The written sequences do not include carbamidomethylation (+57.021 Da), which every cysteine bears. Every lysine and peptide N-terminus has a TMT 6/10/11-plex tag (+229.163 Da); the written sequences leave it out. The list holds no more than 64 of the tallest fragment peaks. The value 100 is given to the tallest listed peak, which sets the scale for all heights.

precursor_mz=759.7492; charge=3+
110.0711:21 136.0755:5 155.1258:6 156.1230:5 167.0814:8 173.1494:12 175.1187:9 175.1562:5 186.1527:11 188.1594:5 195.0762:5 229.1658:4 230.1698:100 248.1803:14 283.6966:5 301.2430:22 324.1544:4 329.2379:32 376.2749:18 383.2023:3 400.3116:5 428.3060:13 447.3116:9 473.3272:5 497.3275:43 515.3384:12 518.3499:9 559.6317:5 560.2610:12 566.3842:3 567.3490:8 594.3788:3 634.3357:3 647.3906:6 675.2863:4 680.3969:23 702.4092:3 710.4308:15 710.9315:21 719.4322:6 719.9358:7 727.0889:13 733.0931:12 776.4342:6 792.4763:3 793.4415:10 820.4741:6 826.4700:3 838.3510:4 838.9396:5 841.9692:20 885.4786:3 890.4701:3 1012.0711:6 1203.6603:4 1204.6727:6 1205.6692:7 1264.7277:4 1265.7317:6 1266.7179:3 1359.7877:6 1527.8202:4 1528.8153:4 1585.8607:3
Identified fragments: 376.2749 [y1] | 447.3116 [y2] | 518.3499 [y3] | 647.3906 [y4] | 776.4342 [y5] | 567.3490 [y6++] | 1359.7877 [y8] | 680.3969 [y8++] | 793.4415 [y10++] | 841.9692 [y11++] | 329.2379 [b1] | 428.3060 [b2] | 497.3275 [b3-H3PO4] | 594.3788 [b4-H3PO4] | 820.4741 [b6-H3PO4] | 301.2430 [a1] | 400.3116 [a2] | 727.0889 [precursor-H3PO4+++] | 324.1544 [PPE internal] | 230.1698 [cleaved tag]
Candidate: VVS(ph)PPEPEKEEAAK
Match probability: 99%
PTMs: phosphorylation on S3; Calculated monoisotopic mass: 2276.2274 Da; Intensity explained: 55%; Protein's organism: Homo sapiens; Neutral mass: 2276.226 Da; Stretches of unproven order: P5-E6, P7-E8

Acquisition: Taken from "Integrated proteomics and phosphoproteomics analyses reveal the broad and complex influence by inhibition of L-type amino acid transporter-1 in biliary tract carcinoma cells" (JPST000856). The specimen is from Homo sapiens. Sample details: strain: HuCCT1; material: biliary tract cancer cells; extract: IMAC phosphopeptide enrichment. Digestion: trypsin. Tandem mass spectra were obtained on Q Exactive.